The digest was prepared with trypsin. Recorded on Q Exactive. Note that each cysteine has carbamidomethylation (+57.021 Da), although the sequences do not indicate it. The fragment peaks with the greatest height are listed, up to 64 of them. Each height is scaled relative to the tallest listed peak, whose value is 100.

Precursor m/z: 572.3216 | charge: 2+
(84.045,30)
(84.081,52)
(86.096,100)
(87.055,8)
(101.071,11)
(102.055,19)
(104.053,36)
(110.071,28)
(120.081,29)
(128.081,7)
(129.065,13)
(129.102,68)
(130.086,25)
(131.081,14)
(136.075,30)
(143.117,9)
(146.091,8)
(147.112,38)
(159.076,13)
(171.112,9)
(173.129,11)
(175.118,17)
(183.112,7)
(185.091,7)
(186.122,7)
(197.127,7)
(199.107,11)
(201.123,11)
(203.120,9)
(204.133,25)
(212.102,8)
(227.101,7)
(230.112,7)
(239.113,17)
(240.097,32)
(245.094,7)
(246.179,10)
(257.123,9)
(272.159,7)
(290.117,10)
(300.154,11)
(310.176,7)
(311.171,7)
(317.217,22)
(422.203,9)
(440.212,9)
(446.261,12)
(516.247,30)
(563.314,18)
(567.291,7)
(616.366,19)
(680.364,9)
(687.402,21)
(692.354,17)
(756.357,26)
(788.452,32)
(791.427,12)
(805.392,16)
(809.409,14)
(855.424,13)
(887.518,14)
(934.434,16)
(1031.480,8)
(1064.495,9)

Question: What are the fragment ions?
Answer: y1 (147.112), y2 (204.133), y3 (317.217), y4 (446.261), y6 (616.366), y7 (687.402), y8 (788.452), y9 (887.518), b2 (257.123), y1-H2O (129.102), y1-NH3 (130.086), y2-H2O (186.122), b2-H2O (239.113), b2-NH3 (240.097), b4-NH3 (440.212), b6-H2O (567.291), b7-H2O (680.364), b8-H2O (809.409), a1 (101.071), precursor-H2O(2+) (563.314), int TAG-H2O (212.102), int TAG (230.112), int VTA (272.159), int GLE (300.154), imm. E-H2O (84.045), imm. K-NH3 (84.081), imm. L/I (86.096), imm. E (102.055)

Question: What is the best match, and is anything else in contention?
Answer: QQVTAGLELGK (secure, 99%)

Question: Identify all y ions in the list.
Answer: y1, y2, y3, y4, y6, y7, y8 and y9.

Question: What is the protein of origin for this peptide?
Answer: Myb/SANT-like DNA-binding domain-containing protein (MEDL_10531, A0A8S3QGY5), residues 16 to 26 (other genes whose proteins hold it: 1).

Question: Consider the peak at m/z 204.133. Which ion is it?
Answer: m/z 204.133 corresponds to y2, i.e. the last 2 residues (GK), charge 1+.

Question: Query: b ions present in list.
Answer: b2.